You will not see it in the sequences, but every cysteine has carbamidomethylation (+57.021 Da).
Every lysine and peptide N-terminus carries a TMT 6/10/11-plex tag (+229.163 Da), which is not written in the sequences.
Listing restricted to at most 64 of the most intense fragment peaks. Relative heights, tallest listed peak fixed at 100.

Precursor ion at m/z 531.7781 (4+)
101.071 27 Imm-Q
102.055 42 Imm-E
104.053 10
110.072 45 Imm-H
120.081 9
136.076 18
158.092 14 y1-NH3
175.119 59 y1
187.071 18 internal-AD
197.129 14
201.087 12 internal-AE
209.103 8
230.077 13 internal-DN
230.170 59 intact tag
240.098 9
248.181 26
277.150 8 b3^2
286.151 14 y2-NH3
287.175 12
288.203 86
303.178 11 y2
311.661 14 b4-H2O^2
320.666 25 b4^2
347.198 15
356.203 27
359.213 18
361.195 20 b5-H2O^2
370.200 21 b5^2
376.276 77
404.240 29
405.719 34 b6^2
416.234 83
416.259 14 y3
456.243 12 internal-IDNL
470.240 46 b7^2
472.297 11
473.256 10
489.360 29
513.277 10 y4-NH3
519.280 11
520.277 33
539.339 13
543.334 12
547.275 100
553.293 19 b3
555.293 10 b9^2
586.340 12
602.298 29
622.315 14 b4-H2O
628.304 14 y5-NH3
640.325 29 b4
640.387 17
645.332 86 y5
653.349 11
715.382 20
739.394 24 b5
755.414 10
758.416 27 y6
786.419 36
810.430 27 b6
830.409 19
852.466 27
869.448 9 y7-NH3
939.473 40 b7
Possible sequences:
- HADSVAELGEQIDNLQR - 99%
Chemical formula: C86[13C]4H147N26[15N]O32; Calculated mass: 2123.0810 Da; Precursor error: +1.1 ppm; Residues whose order the peaks leave open: H1-D3, L8-G9, E10-Q11, D13-N14

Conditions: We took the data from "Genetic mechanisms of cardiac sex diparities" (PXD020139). Species sampled: Mus musculus. The sample: material: heart; mixed conditions: sexes and strains or genotypes in one TMT set; fraction: 3. Digestion enzyme: trypsin. Data were collected with HCD fragmentation on Q Exactive HF.